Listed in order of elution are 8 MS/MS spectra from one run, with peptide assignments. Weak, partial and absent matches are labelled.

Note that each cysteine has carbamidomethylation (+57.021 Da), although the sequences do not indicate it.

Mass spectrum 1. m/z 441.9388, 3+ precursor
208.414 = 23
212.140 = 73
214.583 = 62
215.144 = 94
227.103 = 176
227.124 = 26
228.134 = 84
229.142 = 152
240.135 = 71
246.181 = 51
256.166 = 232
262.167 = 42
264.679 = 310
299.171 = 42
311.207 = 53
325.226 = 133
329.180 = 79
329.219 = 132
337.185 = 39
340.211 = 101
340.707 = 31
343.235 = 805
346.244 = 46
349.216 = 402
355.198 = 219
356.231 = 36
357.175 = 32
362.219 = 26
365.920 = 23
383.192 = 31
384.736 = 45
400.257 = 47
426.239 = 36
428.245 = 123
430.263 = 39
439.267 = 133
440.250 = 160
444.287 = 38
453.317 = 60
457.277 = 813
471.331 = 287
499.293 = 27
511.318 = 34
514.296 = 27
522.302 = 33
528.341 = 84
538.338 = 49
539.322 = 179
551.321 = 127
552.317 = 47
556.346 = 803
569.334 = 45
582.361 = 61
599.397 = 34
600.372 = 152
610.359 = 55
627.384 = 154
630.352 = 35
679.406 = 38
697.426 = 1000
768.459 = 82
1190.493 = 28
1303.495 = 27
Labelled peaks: 246.181 is y2; 343.235 is y3; 471.331 is y4; 600.372 is y5; 697.426 is y6; 349.216 is y6++; 768.459 is y7; 384.736 is y7++; 329.219 is b2; 457.277 is b3; 229.142 is b3++; 556.346 is b4; 627.384 is b5; 325.226 is y3-H2O; 453.317 is y4-H2O; 582.361 is y5-H2O; 340.211 is y6-H2O++; 311.207 is b2-H2O; 439.267 is b3-H2O; 440.250 is b3-NH3; 538.338 is b4-H2O; 539.322 is b4-NH3; 610.359 is b5-NH3; 227.103 is PE internal; 228.134 is QV internal; 299.171 is QVA internal; 337.185 is PEK-H2O internal; 355.198 is PEK internal; 356.231 is KQV internal; 551.321 is PEKPV internal
Top hit: K[+72.0211]KQVAPEKPVK (confidence 0.70)

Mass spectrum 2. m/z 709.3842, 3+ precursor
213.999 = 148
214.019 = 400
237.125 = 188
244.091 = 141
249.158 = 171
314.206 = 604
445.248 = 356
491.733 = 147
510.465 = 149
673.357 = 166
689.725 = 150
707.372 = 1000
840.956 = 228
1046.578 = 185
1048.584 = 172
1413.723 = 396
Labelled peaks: 1413.723 is y13; 707.372 is y13++; 840.956 is y16++; 314.206 is b2; 445.248 is b3
Top hit: LK[+72.0211]MAPVPLDDSNRPASLTK via the M+1 peak (confidence 0.40)

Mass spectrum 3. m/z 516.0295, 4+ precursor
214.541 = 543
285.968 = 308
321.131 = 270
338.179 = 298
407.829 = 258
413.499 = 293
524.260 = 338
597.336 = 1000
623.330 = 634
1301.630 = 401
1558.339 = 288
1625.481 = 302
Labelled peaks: 597.336 is y5; 338.179 is b2; 524.260 is b3; 623.330 is b4
Top hit: HK[+72.0211]WVPLQIDM[+15.9949]KPEVPR (confidence 0.40)

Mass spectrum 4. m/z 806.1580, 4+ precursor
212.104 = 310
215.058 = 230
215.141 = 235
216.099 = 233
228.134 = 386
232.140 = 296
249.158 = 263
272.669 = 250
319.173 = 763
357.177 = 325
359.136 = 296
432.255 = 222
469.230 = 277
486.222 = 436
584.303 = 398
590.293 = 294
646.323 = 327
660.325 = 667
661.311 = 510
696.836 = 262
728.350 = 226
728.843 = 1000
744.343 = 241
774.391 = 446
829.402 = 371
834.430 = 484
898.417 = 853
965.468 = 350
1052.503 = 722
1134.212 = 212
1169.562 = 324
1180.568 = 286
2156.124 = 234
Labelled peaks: 744.343 is y6; 898.417 is y8; 728.843 is y13++; 486.222 is y13+++; 661.311 is b6; 774.391 is b7; 469.230 is b8++; 590.293 is b10++; 696.836 is y13-CH4SO++; 660.325 is b12-H2O++; 359.136 is PNM[+15.9949] internal
Top hit: ALSDHHIYLEGTLLK[+72.0211]PNM[+15.9949]VTPGHACTQK via the M+2 peak (confidence 0.40)

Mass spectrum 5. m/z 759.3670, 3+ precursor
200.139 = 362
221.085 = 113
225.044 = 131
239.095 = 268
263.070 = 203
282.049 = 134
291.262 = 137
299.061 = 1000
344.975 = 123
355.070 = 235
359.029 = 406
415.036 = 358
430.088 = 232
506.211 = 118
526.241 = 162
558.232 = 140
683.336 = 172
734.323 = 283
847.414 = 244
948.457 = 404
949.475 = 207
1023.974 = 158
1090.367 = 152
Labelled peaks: 734.323 is y6; 847.414 is y7; 948.457 is y8; 263.070 is b2; 558.232 is b9++
Top hit: M[+15.9949]DEISDHAK[+72.0211]VLTLSDDLER via the M+1 peak (confidence 0.40)

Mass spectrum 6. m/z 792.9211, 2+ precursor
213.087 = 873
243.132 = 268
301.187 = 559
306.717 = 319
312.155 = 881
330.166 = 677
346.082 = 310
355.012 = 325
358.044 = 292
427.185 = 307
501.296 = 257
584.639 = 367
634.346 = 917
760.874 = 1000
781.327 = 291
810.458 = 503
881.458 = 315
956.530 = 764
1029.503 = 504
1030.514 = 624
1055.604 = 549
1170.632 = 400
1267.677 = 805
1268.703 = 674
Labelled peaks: 301.187 is y3; 501.296 is y4; 956.530 is y8; 1055.604 is y9; 1170.632 is y10; 1267.677 is y11; 634.346 is y11++; 312.155 is PDV internal
Top hit: VSMPDVDLNLK[+72.0211]GPK (confidence 0.40)

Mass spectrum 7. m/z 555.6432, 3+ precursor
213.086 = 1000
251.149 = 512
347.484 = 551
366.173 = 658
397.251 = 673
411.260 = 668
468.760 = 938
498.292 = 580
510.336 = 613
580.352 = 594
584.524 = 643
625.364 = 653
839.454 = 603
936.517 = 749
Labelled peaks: 625.364 is y5; 839.454 is y7; 936.517 is y8; 468.760 is y8++; 397.251 is b3; 510.336 is b4; 213.086 is PD internal; 251.149 is LH internal; 411.260 is PK[+72.0211]I internal; 498.292 is PK[+72.0211]IS internal
Top hit: VPK[+72.0211]ISMPDVDLHLK via the M+1 peak (confidence 0.40)

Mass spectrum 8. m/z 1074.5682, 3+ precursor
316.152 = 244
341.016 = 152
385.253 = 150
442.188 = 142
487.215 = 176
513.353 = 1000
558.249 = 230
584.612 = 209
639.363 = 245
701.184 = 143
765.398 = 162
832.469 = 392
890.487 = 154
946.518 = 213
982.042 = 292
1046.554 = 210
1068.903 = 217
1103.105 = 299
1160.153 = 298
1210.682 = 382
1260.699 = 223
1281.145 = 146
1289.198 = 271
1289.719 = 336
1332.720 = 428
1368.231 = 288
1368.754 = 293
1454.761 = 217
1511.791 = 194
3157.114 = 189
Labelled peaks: 385.253 is y3; 513.353 is y4; 639.363 is y11++; 832.469 is y14++; 946.518 is y16++; 982.042 is y17++; 1046.554 is y18++; 1103.105 is y19++; 1260.699 is y22++; 1289.198 is y23++; 1332.720 is y24++; 1368.231 is y25++; 316.152 is b2; 487.215 is b4; 558.249 is b5; 1068.903 is precursor-NH3+++
Top hit: K[+72.0211]DGNASGTTLLEALDCILPPTRPTDKPLR (confidence 0.40)

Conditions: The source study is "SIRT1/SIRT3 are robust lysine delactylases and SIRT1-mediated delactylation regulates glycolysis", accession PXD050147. Sample species: Homo sapiens. Proteolytic enzyme: trypsin. Instrument: Q Exactive HF (fragmentation by HCD).